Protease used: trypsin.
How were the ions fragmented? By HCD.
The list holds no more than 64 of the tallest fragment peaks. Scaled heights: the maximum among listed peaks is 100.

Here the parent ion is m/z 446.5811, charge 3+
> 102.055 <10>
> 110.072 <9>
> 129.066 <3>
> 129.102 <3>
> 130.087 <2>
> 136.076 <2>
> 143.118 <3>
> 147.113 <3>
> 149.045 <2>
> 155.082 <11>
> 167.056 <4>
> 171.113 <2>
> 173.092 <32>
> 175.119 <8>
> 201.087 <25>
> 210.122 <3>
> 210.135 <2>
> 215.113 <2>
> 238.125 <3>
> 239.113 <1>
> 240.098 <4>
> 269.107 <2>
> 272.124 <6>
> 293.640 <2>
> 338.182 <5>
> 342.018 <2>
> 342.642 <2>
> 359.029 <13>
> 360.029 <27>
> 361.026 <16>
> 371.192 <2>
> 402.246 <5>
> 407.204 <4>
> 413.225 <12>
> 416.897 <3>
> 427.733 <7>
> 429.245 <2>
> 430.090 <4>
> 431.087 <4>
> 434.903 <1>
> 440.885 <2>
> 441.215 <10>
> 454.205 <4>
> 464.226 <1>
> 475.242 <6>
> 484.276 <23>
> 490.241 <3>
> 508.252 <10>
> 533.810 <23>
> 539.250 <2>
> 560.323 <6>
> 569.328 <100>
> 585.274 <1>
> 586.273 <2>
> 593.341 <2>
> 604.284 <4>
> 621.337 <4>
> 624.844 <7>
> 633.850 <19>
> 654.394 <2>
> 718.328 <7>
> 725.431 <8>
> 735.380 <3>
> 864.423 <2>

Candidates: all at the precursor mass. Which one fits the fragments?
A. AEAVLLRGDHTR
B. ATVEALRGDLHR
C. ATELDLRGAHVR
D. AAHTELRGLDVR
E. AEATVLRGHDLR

A, namely AEAVLLRGDHTR. Matching the b and y ions to the spectrum gives 11 for A, 3 for B, 3 for C, 2 for D and 6 for E.

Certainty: 99%
Peak annotations:
102.055  E immonium
110.072  H immonium
143.118  internal-AV-CO
171.113  internal-AV
173.092  a2
175.119  y1
201.087  b2
239.113  internal-HT
272.124  b3
371.192  b4
413.225  y3
427.733  y7 2+
484.276  b5
533.810  y9 2+
560.323  y10-H2O 2+
569.328  y10 2+
585.274  y5
624.844  y11-H2O 2+
633.850  y11 2+